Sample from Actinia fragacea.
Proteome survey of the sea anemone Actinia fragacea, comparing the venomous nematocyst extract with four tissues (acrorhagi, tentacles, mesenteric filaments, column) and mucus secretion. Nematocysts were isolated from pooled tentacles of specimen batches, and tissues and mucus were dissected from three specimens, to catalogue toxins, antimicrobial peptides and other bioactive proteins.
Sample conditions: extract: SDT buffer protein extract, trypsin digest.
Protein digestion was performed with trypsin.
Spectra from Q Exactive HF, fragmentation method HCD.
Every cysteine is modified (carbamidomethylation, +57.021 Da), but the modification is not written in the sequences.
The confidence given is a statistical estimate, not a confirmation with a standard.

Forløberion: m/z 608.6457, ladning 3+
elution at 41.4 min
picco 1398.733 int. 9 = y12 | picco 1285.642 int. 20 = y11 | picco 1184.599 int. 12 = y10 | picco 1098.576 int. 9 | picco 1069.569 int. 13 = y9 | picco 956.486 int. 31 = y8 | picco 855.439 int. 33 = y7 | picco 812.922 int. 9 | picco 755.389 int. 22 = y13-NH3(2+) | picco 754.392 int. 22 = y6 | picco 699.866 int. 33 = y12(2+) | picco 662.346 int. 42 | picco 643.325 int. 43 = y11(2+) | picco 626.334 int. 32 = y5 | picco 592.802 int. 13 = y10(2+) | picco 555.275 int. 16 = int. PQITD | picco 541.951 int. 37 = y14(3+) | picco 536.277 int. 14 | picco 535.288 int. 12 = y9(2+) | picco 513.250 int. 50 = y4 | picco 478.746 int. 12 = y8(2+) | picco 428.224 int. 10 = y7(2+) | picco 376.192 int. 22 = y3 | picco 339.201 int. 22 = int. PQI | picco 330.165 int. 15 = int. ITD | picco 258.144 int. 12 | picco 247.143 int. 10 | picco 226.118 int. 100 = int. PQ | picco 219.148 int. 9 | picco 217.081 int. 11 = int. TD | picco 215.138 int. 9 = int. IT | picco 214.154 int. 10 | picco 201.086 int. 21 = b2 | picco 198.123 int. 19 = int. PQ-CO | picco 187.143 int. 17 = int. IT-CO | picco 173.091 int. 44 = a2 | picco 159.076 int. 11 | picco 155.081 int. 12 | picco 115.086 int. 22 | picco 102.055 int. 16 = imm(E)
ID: AEPQITDLTTQLHNSR
Assignment confidence: secure, 99%
Mods: none | Elemental formula: C76H126N24O28 | Theoretical neutral mass: 1822.9173 Da | Precursor error: -1.1 ppm | Explained intensity: 82% | Bonds covered: 11 of 15 | Source protein: Major antigen-like (LOC116302485, A0A6P8ILG1) | Residues: 2342-2357 | Measured neutral mass: 1822.915 Da